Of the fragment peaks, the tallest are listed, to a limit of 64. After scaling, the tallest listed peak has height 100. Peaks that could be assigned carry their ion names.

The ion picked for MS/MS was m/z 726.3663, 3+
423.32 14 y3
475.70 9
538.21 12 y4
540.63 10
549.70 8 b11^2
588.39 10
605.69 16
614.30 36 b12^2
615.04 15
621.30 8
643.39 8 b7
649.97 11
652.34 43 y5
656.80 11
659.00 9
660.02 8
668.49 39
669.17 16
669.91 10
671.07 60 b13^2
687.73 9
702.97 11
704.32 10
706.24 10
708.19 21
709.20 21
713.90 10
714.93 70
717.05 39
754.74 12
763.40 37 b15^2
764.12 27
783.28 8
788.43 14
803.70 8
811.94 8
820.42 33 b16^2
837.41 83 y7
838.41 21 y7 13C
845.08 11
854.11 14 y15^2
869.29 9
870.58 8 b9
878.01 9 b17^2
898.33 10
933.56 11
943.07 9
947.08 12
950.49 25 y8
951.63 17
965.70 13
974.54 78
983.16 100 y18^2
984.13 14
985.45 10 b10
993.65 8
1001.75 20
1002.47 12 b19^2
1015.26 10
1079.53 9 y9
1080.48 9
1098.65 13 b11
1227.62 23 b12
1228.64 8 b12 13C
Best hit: VIGNSGDKVDIELNANDFTR
Estimated confidence: confident, 99%
PTMs: none; Chemical formula: C92H149N27O34; Calculated monoisotopic mass: 2176.0760 Da; Bonds covered: 12 of 19; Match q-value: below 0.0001; Stretches of unproven order: V1-I2, G3-S5, G6-D7, K8-V9, N14-A15, F18-T19

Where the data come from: Species in the dataset: Bathymodiolus thermophilus and Bathymodiolus azoricus. The peptides come from proteins digested with trypsin. Fragments were measured at unit resolution, so match them within 0.5 m/z.